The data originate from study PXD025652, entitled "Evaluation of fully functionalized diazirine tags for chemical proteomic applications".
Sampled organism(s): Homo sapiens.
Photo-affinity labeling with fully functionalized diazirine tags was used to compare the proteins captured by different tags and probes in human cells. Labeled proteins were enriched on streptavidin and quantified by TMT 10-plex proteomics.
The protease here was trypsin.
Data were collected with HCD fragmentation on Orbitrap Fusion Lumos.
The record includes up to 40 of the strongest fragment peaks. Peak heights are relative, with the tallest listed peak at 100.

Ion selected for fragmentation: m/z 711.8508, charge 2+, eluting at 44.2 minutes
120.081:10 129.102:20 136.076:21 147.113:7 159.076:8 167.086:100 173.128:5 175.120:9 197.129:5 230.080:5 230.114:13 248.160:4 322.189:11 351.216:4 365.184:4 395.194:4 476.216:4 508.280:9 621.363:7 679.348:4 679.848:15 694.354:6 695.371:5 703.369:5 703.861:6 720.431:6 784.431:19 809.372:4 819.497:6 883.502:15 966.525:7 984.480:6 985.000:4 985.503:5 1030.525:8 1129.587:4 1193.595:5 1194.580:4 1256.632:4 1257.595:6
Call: TGAYM(ox)VYILM(ox)TK (confidence 99%)
Modifications: oxidation on M5 and oxidation on M10
Calculated mass: 1421.6935 Da
Matched intensity: 40%
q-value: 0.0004
Taxon: Homo sapiens
Precursor neutral mass: 1421.687 Da
Stretches of unproven order: T1-G2
Assigned peaks: y1+ (147.113) | y2+ (248.160) | y3+ (395.194) | y4+ (508.280) | y5+ (621.363) | y6+ (784.431) | y7+ (883.502) | y8+ (1030.525) | y9+ (1193.595) | b2+ (159.076) | b3+ (230.114) | y1-H2O+ (129.102) | y6-CH4SO+ (720.431) | y7-CH4SO+ (819.497) | b5-CH4SO+ (476.216) | imm(Y) (136.076)